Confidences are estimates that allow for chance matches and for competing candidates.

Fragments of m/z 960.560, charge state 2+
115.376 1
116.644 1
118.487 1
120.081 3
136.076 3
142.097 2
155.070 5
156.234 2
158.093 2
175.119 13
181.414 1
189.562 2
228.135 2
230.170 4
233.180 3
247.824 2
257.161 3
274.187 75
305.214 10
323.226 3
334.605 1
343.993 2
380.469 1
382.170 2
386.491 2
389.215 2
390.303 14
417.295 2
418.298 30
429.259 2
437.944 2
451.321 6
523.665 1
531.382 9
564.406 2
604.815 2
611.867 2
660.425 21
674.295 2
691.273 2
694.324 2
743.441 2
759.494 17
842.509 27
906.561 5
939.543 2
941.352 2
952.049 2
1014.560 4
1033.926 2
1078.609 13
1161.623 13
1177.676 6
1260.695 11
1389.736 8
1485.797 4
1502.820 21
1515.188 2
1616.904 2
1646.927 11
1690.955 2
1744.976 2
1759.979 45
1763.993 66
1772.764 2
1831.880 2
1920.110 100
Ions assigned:
ion	m/z
y1	175.119
y2	274.187
y3	389.215
y6	743.441
y7	842.509
y9	1014.560
y10	1161.623
y11	1260.695
y12	1389.736
y13	1502.820
b1	418.298
b2	531.382
b3	660.425
b4	759.494
b5	906.561
b7	1078.609
b8	1177.676
b12	1646.927
y1-NH3	158.093
y2-NH3	257.161
y13-NH3	1485.797
a1	390.303
prec-NH3(2+)	952.049
prec	1920.110
internal-VQ	228.135
imm F	120.081
cleaved tag	305.214
Shortlist: {"(+304.21)-ILEVFGDVQLLDVR": "99%"}
Mods: a TMTpro tag on the N-terminus
Elemental formula: C82[13C]7H147N19[15N]2O25
Theoretical neutral mass: 1919.1053 Da
Explained intensity: 69%
Backbone bonds with an ion: 10 of 13
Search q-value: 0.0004
From protein: Galectin (LGALS8, A0A9F5J006)

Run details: The sample under study is from Python bivittatus. Cleaved with trypsin. Recorded on Q Exactive HF-X. Processing: isotope clusters collapsed and converted to charge 1; other peaks left as measured.